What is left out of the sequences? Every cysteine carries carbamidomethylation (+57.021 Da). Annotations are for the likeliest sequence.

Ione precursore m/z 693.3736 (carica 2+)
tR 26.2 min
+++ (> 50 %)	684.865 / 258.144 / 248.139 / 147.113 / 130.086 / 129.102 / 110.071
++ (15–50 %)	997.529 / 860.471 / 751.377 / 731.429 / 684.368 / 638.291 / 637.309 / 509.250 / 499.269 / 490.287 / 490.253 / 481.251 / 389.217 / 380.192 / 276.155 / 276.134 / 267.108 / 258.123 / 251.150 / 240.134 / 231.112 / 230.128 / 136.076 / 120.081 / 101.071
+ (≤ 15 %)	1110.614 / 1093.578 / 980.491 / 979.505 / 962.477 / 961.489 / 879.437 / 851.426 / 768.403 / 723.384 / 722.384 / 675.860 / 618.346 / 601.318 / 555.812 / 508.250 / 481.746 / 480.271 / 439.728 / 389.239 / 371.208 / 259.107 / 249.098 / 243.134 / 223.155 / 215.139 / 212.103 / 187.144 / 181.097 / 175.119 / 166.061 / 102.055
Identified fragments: 101.071 a1, 102.055 imm(E), 110.071 imm(H), 120.081 imm(F), 129.102 y1-H2O, 130.086 y1-NH3, 147.113 y1, 187.144 internal TL-CO, 215.139 internal TL, 223.155 internal LH-CO, 243.134 internal EI, 248.139 a2, 249.098 internal HE-H2O, 251.150 internal LH, 258.123 b2-H2O, 258.144 y2-H2O, 259.107 b2-NH3, 267.108 internal HE, 276.134 b2, 276.155 y2, 371.208 b3-H2O, 380.192 internal LHE, 389.217 b3, 389.239 y3, 439.728 b7-H2O 2+, 490.253 b8-H2O 2+, 490.287 y4, 508.250 internal HEIQ, 509.250 b4-NH3, 555.812 y9 2+, 601.318 y5-NH3, 618.346 y5, 637.309 b5-H2O, 638.291 b5-NH3, 684.368 parent-H2O 2+, 684.865 parent-NH3 2+, 731.429 y6, 751.377 b6-NH3, 768.403 b6, 860.471 y7, 879.437 b7-NH3, 979.505 b8-H2O, 980.491 b8-NH3
Sequences that fit:
- QFLHEIQTLEK (confident)
Modified residues: none
Chemical formula: C63H100N16O19
Calculated monoisotopic mass: 1384.7351 Da
Precursor mass error: -1.7 ppm
Intensity explained: 76%
Source protein: YibL family ribosome-associated protein (VSAL_II0013, B6EQ06)

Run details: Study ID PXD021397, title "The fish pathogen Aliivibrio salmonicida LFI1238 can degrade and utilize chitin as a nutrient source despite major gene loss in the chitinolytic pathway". Sample organism: Aliivibrio salmonicida LFI1238. Experimental condition: strain: LFI1238; medium: minimal medium with 1% beta-chitin as sole carbon source; time: mid-exponential phase. Enzyme used for proteolysis: trypsin. MS/MS on Q Exactive, fragmentation by HCD.